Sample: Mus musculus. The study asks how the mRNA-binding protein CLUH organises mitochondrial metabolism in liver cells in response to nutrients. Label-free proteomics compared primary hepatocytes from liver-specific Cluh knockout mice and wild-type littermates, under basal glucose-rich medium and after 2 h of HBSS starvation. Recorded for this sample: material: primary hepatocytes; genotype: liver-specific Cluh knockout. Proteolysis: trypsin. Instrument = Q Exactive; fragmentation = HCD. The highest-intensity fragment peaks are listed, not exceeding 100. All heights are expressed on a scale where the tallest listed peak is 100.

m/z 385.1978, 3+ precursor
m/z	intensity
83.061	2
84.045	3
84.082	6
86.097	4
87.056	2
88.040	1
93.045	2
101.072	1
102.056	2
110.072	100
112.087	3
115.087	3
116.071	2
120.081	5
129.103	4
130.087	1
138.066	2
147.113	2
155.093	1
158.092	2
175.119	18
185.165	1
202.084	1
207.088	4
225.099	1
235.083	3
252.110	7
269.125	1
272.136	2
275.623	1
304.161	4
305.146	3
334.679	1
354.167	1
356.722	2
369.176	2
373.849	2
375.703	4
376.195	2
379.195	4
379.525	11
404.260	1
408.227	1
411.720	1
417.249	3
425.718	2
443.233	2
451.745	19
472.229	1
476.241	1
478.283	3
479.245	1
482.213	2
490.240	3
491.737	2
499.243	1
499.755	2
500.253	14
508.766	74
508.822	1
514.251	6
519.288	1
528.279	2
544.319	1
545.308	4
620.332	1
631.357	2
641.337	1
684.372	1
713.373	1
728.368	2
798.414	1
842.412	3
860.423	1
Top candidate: HNSNRQLER [very high, 99%]
Modifications: none
Formula: C45H76N20O16
Calculated mass: 1152.5748 Da
Mass error: -2.8 ppm
Intensity explained: 75%
Cleavages seen: 7 of 8
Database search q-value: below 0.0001
Source protein: TAR DNA-binding protein 43 (Tardbp, Q921F2)
Observed mass: 1152.572 Da
Residues whose order the peaks leave open: N4-R5
Identified fragments: y1 +R 175.119, y2 +E 304.161, y3 +L 417.249, y4 +Q 545.308, y6++ +NR 408.227, y7++ +S 451.745, y8++ +N 508.766, b2 +HN 252.110, b5++ +SNR 305.146, b6++ +Q 369.176, b7++ +L 425.718, b8++ +E 490.240, y1-NH3 158.092, y4-NH3 528.279, y7-NH3++ 443.233, y8-NH3++ 500.253, b2-NH3 235.083, precursor-H2O+++ 379.195, precursor-NH3+++ 379.525, int(NS) 202.084, int(NSNR) 472.229, imm E-H2O 84.045, imm L/I 86.097, imm N 87.056, imm Q 101.072, imm E 102.056, imm H 110.072, imm R-NH3 112.087